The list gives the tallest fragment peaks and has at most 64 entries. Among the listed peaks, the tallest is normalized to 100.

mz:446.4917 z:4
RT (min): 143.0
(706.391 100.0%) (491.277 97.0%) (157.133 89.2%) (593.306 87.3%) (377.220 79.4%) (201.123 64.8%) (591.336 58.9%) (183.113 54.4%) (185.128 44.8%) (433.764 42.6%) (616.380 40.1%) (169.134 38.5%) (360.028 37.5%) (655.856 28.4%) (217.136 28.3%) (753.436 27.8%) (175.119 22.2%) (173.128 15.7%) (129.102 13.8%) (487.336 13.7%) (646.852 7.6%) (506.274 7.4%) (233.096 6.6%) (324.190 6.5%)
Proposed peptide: EVLMESIDIHELKAR [99%]
Mods: none | Formula: C77H131N21O25S | Calculated monoisotopic mass: 1781.9346 Da | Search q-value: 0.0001 | Measured neutral mass: 1781.938 Da | Residues the ladder does not order: E1-M4, S6-I7, L12-A14
Fragment annotation:
175.119  y1
487.336  y4
616.380  y5
753.436  y6
377.220  y6^2
433.764  y7^2
491.277  y8^2
591.336  y10^2
655.856  y11^2
646.852  y11-18^2
324.190  b3-18
201.123  a2

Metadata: The material is from Pseudomonas putida KT2440. Recorded for this sample: strain: PaW85 (KT2440 isogenic); material: whole cells; genotype: rluA deletion; medium: M9 glucose + casamino acids; time: mid-log phase. Proteolysis was carried out with trypsin. Acquired on LTQ Orbitrap XL.